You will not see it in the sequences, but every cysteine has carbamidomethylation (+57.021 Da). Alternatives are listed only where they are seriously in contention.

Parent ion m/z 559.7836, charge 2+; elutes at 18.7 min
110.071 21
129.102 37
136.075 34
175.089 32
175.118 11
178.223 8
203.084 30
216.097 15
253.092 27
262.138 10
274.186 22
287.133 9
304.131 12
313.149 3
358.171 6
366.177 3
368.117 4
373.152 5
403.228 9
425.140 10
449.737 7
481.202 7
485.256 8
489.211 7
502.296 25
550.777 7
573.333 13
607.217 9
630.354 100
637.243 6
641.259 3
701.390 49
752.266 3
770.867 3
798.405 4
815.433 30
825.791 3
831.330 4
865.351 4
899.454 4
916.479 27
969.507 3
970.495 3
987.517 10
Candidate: MATNAGAVEVR
Assignment confidence: near certain
Close rivals: none
Mods: none; Elemental formula: C45H79N15O16S; Calculated monoisotopic mass: 1117.5550 Da; Mass error: -2.1 ppm; Cleavages seen: 10 of 10; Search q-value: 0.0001; Protein match: Methyltransferase, UbiE/COQ5 family protein (MSMEG_1049, A0QRA8); Neutral mass: 1117.553 Da; Residues the ladder does not order: none
Fragment annotation: 630.35 y6; 701.39 y7; 175.09 a2; 203.08 b2; 815.43 y8; 916.48 y9; 502.30 y4; 274.19 y2; 216.10 internal-TN; 573.33 y5; 304.13 b3; 175.12 y1; 987.52 y10; 403.23 y3; 287.13 internal-ATN; 485.26 y10-H2O²⁺; 550.78 precursor-H2O²⁺; 489.21 b5; 449.74 y9-H2O²⁺; 358.17 internal-ATNA; 899.45 y9-NH3; 798.41 y8-NH3; 970.50 y10-NH3; 969.51 y10-H2O

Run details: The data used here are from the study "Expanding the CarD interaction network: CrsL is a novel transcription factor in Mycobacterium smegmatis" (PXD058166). The biological material was derived from Mycolicibacterium smegmatis. Experimental condition: material: cells; genotype: ApeB-FLAG; treatment: anhydrotetracycline induction; dose: 10 ng/mL anhydrotetracycline; time: stationary phase (24 h); medium: Middlebrook 7H9 with 0.2% glycerol and 0.05% Tween 80; extract: anti-FLAG immunoprecipitation eluate. The enzyme used for digestion was trypsin. These are HCD spectra acquired on Orbitrap Fusion Lumos.